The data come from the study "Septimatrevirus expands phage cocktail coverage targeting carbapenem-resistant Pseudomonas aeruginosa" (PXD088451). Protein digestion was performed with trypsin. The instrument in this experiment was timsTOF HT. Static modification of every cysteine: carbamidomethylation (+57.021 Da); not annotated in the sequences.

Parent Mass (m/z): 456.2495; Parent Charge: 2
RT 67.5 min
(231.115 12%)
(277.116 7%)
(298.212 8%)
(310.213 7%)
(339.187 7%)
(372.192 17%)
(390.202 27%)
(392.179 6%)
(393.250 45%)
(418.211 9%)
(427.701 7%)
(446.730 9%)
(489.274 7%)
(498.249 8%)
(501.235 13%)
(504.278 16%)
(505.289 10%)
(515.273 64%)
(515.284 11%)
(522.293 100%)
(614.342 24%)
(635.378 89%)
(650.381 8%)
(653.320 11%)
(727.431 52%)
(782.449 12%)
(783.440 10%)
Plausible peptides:
1. EFLEFVK	98%
Modified residues: none; Monoisotopic mass: 910.4800 Da; Mass error: +4.9 ppm; Bonds covered: 4 of 6; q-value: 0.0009; Residues whose order the peaks leave open: F5-K7
Interpreted peaks: 277.116 b2, 372.192 b3-H2O, 390.202 b3, 393.250 y3, 489.274 internal LEFV, 501.235 b4-H2O, 504.278 y4-H2O, 522.293 y4, 635.378 y5, 782.449 y6